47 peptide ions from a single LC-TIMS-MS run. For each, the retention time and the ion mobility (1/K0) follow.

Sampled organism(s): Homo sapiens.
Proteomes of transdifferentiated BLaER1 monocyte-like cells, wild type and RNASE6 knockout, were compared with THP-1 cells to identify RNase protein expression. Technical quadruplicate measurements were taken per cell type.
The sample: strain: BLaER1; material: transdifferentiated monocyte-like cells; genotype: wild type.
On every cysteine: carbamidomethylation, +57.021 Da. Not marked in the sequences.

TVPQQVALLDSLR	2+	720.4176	72.4	1.002
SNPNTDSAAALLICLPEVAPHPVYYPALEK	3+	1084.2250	87.3	1.055
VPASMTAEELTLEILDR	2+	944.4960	88.4	1.131
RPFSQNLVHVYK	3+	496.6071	29.6	0.829
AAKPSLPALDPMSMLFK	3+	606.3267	86.1	0.825
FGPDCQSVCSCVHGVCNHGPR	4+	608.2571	34.9	0.856
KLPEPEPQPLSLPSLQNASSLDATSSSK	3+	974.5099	73.1	1.015
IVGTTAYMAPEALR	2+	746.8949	55.6	1.034
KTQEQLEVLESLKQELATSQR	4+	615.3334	73.0	0.849
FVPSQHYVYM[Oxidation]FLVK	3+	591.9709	70.0	0.834
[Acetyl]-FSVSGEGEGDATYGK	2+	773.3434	42.9	0.978
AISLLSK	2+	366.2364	31.1	0.725
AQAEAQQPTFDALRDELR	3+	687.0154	62.1	0.904
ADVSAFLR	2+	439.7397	48.0	0.784
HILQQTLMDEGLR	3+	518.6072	51.5	0.815
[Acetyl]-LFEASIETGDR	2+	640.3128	67.2	0.917
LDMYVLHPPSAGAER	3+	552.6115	55.4	0.836
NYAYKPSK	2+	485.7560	6.6	0.835
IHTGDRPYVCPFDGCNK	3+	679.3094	30.1	0.861
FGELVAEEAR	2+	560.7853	38.5	0.902
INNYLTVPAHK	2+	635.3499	29.0	0.950
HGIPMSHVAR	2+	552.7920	8.1	0.908
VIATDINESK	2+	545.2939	17.1	0.862
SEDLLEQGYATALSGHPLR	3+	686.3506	72.4	0.969
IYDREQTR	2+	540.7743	2.9	0.863
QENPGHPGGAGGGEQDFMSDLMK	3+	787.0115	61.4	0.932
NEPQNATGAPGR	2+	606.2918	6.9	0.876
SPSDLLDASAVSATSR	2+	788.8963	55.8	1.035
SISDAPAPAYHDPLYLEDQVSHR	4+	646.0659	59.4	0.927
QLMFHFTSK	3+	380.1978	43.6	0.737
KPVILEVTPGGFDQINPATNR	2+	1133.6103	69.8	1.247
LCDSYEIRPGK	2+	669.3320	21.9	0.951
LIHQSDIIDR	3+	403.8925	23.2	0.728
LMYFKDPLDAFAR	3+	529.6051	79.6	0.839
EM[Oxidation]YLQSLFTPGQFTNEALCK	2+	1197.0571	85.0	1.269
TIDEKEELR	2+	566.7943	10.3	0.911
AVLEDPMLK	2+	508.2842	46.8	0.844
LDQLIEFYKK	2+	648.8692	53.0	0.986
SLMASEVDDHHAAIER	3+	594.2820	27.5	0.876
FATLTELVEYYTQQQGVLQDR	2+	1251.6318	92.6	1.317
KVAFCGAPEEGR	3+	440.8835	15.6	0.738
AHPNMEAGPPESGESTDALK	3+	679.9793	26.7	0.870
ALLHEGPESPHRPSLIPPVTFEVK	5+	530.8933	65.5	0.859
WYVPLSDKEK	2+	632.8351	41.9	0.968
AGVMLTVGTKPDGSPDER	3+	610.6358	35.9	0.862
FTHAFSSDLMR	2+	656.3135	40.2	0.965
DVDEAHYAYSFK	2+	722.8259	39.2	0.992